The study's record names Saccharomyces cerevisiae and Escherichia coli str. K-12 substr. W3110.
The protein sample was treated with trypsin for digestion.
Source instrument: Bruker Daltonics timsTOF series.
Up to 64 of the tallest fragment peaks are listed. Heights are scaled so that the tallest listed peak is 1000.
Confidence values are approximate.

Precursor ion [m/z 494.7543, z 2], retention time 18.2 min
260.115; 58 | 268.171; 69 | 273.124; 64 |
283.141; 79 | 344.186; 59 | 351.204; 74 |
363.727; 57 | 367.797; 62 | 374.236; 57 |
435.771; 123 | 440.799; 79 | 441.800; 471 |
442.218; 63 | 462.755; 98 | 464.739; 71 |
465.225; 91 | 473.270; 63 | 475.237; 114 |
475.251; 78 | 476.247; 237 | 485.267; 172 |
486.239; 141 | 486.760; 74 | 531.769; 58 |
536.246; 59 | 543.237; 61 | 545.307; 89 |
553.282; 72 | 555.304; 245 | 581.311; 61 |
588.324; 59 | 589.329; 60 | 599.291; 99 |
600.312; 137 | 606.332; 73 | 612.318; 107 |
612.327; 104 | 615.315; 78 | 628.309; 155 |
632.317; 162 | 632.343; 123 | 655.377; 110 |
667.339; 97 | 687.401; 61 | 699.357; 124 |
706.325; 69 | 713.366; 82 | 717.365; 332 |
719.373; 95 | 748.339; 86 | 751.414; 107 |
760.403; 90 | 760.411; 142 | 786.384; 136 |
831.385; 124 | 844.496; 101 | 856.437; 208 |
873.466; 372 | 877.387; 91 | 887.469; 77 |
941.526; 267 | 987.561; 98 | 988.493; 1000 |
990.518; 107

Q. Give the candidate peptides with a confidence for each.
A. DRELNWR (confidence 0.90)

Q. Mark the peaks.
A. 475.237 (y3), 486.239 (precursor-17^2+), 588.324 (y4), 600.312 (a5), 628.309 (b5), 699.357 (y5-18), 717.365 (y5), 856.437 (y6-17), 873.466 (y6), 988.493 (precursor)